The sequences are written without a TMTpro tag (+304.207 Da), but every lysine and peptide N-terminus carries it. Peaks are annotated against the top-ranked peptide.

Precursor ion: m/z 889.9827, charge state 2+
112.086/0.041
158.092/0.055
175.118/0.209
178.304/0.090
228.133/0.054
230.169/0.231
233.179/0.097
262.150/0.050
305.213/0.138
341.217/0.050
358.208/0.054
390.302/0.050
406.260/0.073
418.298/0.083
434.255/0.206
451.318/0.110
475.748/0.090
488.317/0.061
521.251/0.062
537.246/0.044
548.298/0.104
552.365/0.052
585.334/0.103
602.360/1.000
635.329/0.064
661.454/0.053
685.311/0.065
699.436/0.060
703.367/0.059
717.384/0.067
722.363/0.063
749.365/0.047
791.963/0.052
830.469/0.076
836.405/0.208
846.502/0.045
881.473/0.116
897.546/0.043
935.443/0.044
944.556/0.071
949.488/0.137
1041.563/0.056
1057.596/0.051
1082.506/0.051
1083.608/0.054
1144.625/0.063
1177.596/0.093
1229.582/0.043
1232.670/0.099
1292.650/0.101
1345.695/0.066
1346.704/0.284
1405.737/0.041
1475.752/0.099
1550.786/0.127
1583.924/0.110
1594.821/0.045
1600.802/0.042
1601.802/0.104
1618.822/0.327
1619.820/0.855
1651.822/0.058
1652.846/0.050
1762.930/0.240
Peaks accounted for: y(1) = 175.12, y(2) = 262.15, y(4) = 488.32, y(5) = 602.36, y(6) = 717.38, y(7) = 830.47, y(9) = 1057.60, y(10) = 1144.63, y(12) = 1345.70, b(1) = 434.26, b(2) = 548.30, b(3) = 635.33, b(4) = 722.36, b(5) = 836.41, b(6) = 949.49, b(8) = 1177.60, y(1)-NH3 = 158.09, y(3)-NH3 = 358.21, y(5)-NH3 = 585.33, a(1) = 406.26, prec-NH3 2+ = 881.47, internal NIL = 341.22, Imm-R-NH3 = 112.09, whole tag = 305.21
Top hit: ENSSNILDNLLSR
Reliability: near certain, 99%
PTMs: only the fixed ones | Precursor error: +0.8 ppm | Intensity explained: 42% | Bond coverage: 11 of 12 | Observed mass: 1777.951 Da | Order taken from the database: none

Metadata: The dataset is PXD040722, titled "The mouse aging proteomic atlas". The material is from Mus musculus. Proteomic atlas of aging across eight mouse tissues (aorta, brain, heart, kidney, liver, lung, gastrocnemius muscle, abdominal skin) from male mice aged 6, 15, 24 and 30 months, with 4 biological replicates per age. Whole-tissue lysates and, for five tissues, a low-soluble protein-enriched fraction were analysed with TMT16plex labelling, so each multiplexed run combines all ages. Sample details: strain: C57BL/6J; genotype: wild type; mixed in run: ages 6, 15, 24 and 30 months. Digestion was done with trypsin. Acquisition was done on Orbitrap Fusion Lumos.